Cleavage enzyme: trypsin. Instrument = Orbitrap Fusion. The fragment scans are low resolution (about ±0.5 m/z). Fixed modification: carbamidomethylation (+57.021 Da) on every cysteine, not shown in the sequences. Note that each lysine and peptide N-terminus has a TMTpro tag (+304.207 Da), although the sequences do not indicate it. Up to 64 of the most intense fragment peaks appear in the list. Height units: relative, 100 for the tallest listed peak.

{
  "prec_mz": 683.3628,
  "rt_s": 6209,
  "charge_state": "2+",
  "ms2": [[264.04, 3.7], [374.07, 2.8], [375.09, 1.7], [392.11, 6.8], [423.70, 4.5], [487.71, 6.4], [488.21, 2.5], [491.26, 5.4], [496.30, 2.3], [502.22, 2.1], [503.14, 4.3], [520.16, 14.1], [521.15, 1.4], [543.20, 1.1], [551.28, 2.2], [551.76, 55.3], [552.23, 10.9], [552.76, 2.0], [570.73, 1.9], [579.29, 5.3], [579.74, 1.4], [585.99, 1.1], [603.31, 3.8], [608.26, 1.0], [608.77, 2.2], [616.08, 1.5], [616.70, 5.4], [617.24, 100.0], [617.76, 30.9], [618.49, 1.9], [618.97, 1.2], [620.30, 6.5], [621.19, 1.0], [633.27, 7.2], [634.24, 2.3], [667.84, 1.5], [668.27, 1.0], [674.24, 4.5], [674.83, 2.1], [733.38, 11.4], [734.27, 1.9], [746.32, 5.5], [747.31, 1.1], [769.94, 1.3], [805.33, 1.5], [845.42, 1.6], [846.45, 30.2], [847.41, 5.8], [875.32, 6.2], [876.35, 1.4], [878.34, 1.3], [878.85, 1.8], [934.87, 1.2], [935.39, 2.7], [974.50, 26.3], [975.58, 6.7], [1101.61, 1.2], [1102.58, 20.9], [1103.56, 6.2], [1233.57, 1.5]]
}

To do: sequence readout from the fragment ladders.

A neutral mass of 1364.711 Da follows from the precursor at m/z 683.3628 with charge 2+.

Reading from the C-terminal end, the y series starts at water plus a proton (19.018):
y2 264.04: +245.02 = possibly M + N (order not shown)
y3 392.11: +128.07 = Q
y4 520.16: +128.05 = Q
y5 633.27: +113.11 = L/I
y6 746.32: +113.05 = L/I
y7 875.32: +129.00 = E
Last y ion to whole peptide (MH+): 490.40 = W with the terminal +304.21

b series read N-terminus first; origin at a proton (1.007):
b1 491.26: +490.25 = W with the terminal +304.21
b2 620.30: +129.04 = E
b3 733.38: +113.08 = L/I
b4 846.45: +113.07 = L/I
b5 974.50: +128.05 = Q
b6 1102.58: +128.08 = Q
b7 1233.57: +130.99 = M
The last b ion falls 114.14 short of MH+ minus water, which corresponds to N

The peptide assignment is WELLQQMN, for which the calculated mass is 1364.708 Da. Note that the steps do not separate L from I.

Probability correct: 0.99
Fragment ions:
  846.45 b4
  974.50 b5
  1102.58 b6
  520.16 y4
  733.38 b3
  633.27 y5
  392.11 y3
  975.58 b5 isotope
  620.30 b2
  1103.56 b6 isotope
  875.32 y7
  847.41 b4 isotope
  746.32 y6
  491.26 b1
  674.24 prec-H2O++
  503.14 y4-NH3
  264.04 y2
  374.07 y3-H2O
  634.24 y5 isotope
  502.22 y4-H2O
  734.27 b3 isotope
  1233.57 b7
  876.35 y7 isotope
  521.15 y4 isotope
  747.31 y6 isotope
  621.19 b2 isotope